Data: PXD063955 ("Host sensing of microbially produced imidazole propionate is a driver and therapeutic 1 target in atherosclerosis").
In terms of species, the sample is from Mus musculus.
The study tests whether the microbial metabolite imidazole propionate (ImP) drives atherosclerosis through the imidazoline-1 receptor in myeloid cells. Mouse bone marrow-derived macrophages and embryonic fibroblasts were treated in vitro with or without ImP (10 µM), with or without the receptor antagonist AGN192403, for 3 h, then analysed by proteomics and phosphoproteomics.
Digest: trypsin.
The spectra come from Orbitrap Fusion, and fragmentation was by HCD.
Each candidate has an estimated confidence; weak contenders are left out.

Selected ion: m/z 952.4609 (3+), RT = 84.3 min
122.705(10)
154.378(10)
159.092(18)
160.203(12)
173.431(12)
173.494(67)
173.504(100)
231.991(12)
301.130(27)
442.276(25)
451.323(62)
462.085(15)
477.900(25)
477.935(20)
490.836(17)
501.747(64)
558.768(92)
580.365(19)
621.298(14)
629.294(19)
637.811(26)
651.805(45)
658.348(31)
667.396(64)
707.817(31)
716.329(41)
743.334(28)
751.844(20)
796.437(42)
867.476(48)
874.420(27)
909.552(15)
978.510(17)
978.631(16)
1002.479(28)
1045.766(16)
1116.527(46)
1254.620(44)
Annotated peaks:
* 159.092 = imm W
* 301.130 = NW internal
* 442.276 = b1
* 451.323 = y1
* 501.747 = b6++
* 558.768 = b7++
* 580.365 = y2
* 651.805 = b8++
* 658.348 = b3
* 667.396 = y3
* 707.817 = b9-NH3++
* 716.329 = b9++
* 743.334 = b10-NH3++
* 751.844 = b10++
* 796.437 = y4
* 867.476 = y5
* 874.420 = b5
* 978.510 = y6-NH3
* 1002.479 = b6
* 1116.527 = b7
* 1254.620 = y9
First choice: [TMTpro]-HSESEQNWEAVDGSQAESEK[TMTpro] (0.99)
Chemical formula: C107[13C]14H185N29[15N]4O46
Intensity explained: 67%
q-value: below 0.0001
Source protein: Cation-independent mannose-6-phosphate receptor (Igf2r, Q07113)
Residues: 487-506
Taxon: Mus musculus
Measured neutral mass: 2854.361 Da